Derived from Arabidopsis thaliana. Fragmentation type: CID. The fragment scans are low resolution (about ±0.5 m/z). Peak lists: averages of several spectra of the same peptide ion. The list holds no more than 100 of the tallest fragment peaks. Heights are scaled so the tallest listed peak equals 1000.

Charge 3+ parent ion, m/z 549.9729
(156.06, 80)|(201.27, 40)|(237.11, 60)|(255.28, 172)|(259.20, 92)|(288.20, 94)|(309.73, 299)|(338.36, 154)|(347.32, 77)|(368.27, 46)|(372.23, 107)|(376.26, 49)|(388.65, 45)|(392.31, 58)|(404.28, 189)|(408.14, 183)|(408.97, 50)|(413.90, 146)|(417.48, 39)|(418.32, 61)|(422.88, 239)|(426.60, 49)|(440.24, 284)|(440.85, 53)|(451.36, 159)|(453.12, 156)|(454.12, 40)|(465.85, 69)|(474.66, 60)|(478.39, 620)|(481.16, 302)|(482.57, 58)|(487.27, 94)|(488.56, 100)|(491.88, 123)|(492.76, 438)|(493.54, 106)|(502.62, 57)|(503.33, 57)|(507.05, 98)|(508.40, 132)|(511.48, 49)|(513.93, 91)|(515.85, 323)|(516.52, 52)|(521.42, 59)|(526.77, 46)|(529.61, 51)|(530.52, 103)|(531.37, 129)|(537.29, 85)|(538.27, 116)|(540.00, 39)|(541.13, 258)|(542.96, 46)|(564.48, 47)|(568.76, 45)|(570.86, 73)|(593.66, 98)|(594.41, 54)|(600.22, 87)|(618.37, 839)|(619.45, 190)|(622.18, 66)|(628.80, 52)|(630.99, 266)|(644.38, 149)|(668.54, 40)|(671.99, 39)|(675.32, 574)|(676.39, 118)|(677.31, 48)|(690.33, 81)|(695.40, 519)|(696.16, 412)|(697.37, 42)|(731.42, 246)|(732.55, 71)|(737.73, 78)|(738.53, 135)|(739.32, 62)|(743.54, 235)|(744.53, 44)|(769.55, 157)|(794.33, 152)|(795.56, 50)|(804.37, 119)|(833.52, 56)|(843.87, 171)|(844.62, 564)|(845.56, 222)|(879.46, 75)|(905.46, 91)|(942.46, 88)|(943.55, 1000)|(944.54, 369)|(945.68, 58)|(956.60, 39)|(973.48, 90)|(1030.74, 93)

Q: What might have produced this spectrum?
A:
1. [iTRAQ8plex]-LLLVTEGPEGC[Carbamidomethyl]R	confident, 99%

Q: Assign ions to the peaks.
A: y(3) = 392.31; y(4) = 521.42; y(5) = 618.37; y(5)++ = 309.73; y(6) = 675.32; y(6)++ = 338.36; y(7) = 804.37; y(8) = 905.46; y(8)++ = 453.12; b(1) = 418.32; b(2) = 531.37; b(3) = 644.38; b(4) = 743.54; b(5) = 844.62; b(6) = 973.48; b(6)++ = 487.27; b(7) = 1030.74; b(7)++ = 515.85; b(8)++ = 564.48; y(5)-H2O = 600.22; b(6)-H2O++ = 478.39; b(7)-H2O++ = 507.05; y(5) isotope = 619.45; y(6) isotope = 676.39; b(4) isotope = 744.53; b(5) isotope = 845.56

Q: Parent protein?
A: Probable fructokinase-6, chloroplastic (At1g66430, Q9C524), residues 286 to 297.

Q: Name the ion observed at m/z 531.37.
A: The peak at m/z 531.37 belongs to b(2), i.e. the first 2 residues (LL), charge 1+.

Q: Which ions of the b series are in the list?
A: b1, b2, b3, b4, b5, b6, b7 and b8.

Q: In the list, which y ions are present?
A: y3, y4, y5, y6, y7 and y8.